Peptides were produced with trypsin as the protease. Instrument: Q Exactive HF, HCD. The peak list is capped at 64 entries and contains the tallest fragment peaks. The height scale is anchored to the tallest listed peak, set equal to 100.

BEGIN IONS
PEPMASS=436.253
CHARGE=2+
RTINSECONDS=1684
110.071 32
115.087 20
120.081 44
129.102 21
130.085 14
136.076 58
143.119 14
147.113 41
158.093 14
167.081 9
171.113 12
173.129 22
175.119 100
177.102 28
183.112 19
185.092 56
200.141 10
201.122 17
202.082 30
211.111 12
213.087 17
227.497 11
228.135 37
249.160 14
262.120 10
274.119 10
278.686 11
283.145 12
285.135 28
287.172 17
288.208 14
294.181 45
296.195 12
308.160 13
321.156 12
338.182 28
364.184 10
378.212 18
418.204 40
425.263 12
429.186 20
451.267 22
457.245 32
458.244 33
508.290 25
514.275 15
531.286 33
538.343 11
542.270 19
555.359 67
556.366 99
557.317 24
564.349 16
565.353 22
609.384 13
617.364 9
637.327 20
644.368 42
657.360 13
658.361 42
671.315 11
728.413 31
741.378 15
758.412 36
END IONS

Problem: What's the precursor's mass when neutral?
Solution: The calculation (m/z − 1.00728) × 2 returns 870.491 Da.

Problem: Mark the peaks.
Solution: y1 +R = 175.12; y3 +QD = 418.20; y4 +L = 531.29; y5 +L = 644.37; y6 +N = 758.41; b2 +LN = 228.14; y1-NH3 = 158.09; y6-NH3 = 741.38; b2-NH3 = 211.11; b5-H2O = 564.35; a2 = 200.14

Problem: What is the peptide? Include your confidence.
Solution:
  LNLLQDR	98%